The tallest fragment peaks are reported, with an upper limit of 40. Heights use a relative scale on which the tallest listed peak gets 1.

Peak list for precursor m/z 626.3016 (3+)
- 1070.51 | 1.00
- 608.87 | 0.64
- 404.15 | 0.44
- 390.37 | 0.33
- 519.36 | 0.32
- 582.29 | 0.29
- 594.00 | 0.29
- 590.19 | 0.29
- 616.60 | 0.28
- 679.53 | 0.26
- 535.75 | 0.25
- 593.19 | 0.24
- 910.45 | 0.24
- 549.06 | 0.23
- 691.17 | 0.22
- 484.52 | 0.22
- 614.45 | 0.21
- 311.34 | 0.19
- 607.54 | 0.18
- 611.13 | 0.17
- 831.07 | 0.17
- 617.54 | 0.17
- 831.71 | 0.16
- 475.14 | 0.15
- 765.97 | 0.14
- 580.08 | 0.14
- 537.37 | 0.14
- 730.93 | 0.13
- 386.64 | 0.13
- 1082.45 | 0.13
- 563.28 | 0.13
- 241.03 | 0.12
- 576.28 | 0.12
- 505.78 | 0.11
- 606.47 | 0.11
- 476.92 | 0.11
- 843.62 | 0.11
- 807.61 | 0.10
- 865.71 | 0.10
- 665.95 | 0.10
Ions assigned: {"y4": 519.36, "y7": 910.45, "y8": 1070.51, "y8^2+": 535.75, "y11^2+": 691.17, "b8": 807.61, "b8^2+": 404.15, "b9^2+": 484.52, "b10": 1082.45, "b11-H2O^2+ or y5-H2O": 614.45}
Putative peptide: QGPLTNPVC[Carbamidomethyl]DYLGWEK
Reliability: 0.90
Calculated monoisotopic mass: 1875.8825 Da; Error: +0.2 ppm; Explained intensity: 35%; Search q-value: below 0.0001; Observed mass: 1875.883 Da; Order taken from the database: Q1-T5, N6-V8, Y11-L12, G13-K16

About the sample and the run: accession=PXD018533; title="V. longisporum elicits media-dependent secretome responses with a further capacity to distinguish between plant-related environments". The biological material was derived from Verticillium longisporum. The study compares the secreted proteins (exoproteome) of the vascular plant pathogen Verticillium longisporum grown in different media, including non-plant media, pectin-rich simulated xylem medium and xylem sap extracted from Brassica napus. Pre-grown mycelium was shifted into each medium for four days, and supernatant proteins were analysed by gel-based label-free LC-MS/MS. The sample: strain: Vl43; material: culture supernatant (exoproteome); medium: simulated xylem medium; time: 4 days in test medium after 4 days pre-culture. Digested with trypsin. Instrument used: LTQ Orbitrap Velos. Fragmentation used: CID. Fragment masses are of low resolution, good to about 0.5 m/z.